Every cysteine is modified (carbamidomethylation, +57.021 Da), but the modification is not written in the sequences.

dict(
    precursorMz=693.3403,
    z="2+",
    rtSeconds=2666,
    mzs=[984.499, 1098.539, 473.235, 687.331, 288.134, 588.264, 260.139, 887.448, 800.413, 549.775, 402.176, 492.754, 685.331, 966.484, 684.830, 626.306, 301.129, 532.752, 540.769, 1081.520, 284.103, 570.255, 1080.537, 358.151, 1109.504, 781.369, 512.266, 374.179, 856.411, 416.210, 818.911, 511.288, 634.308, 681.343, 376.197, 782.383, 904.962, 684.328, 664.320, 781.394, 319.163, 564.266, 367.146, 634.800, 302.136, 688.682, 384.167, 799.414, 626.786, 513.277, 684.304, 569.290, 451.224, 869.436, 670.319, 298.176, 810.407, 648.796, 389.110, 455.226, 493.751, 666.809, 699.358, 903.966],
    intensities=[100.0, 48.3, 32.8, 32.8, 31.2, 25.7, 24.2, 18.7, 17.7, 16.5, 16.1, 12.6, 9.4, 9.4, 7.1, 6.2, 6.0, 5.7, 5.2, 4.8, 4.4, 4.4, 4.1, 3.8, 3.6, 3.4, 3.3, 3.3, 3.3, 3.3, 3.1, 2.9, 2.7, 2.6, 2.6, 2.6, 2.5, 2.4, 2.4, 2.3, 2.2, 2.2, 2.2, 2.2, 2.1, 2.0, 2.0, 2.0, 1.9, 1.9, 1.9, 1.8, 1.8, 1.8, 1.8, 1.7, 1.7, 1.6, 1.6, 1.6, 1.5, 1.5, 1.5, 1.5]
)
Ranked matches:
* TWNPSLVDGPDGK (99%)
Theoretical neutral mass: 1384.6623 Da
Bond coverage: 9 of 12
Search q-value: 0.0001
Neutral mass: 1384.666 Da
Order taken from the database: T1-W2, D11-K13
Fragment ions: a(2) 260.139 | b(2) 288.134 | internal PSL 298.176 | internal WN 301.129 | y(3)-NH3 302.136 | y(3) 319.163 | a(3) 374.179 | b(3)-H2O 384.167 | b(3) 402.176 | y(4) 416.210 | y(5)-H2O 455.226 | y(5) 473.235 | y(10)(2+) 492.754 | y(11)-H2O(2+) 540.769 | y(11)(2+) 549.775 | internal PSLVDG 569.290 | y(6)-H2O 570.255 | y(6) 588.264 | y(12)-NH3(2+) 634.308 | b(6)-H2O 681.343 | p-H2O(2+) 684.328 | p-NH3(2+) 684.830 | p-NH3(2+) 13C 685.331 | y(7) 687.331 | b(7)-NH3 781.394 | y(8) 800.413 | y(9)-H2O 869.436 | y(9) 887.448 | y(10)-H2O 966.484 | y(10) 984.499 | y(11)-H2O 1080.537 | y(11)-NH3 1081.520 | y(11) 1098.539

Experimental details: Material from Adineta vaga was analysed. Sample conditions: material: whole animal soluble protein extract. Peptides were produced with trypsin as the protease. Note that the instrument was timsTOF Pro.